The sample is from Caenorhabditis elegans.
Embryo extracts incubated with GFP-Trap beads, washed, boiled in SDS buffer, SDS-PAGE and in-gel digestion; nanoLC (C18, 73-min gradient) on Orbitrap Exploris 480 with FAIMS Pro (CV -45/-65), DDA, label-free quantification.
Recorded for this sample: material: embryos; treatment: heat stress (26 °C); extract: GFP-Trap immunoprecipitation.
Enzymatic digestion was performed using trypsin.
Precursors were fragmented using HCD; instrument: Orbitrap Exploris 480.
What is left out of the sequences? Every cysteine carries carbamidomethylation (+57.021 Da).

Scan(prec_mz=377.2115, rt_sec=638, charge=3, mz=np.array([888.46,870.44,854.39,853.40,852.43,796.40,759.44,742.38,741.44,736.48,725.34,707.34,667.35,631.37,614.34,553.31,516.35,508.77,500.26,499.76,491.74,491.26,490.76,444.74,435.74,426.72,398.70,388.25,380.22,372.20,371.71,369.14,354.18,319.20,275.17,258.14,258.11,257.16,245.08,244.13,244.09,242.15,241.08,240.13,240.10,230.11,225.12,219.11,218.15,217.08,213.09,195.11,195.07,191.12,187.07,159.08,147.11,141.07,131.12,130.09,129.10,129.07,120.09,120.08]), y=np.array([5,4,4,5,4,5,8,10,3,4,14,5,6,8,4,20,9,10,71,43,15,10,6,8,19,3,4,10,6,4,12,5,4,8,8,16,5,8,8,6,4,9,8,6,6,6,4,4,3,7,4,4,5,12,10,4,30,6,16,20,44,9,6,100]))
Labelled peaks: 147.11: y1 +K, 275.17: y2 +Q, 388.25: y3 +I, 516.35: y4 +K, 631.37: y5 +D, 759.44: y6 +Q, 380.22: y6^2, 444.74: y7^2 +E, 508.77: y8^2 +Q, 242.15: b2 +IQ, 129.10: y1-H2O, 130.09: y1-NH3, 257.16: y2-H2O, 258.14: y2-NH3, 371.71: y6-NH3^2, 435.74: y7-H2O^2, 499.76: y8-H2O^2, 500.26: y8-NH3^2, 225.12: b2-NH3, 725.34: b6-NH3, 244.09: int QD, 244.13: int DK
Candidates, best first: {"IQEQDKIQK": "very high, 99%"}
PTMs: none
Theoretical neutral mass: 1128.6139 Da
Precursor error: -1.1 ppm
Intensity explained: 50%
Backbone bonds with an ion: 8 of 8
Protein: AP complex mu/sigma subunit domain-containing protein (aps-3, Q8T874)
Protein positions: 141-149
Species: Caenorhabditis elegans
Measured neutral mass: 1128.613 Da
Residues the ladder does not order: none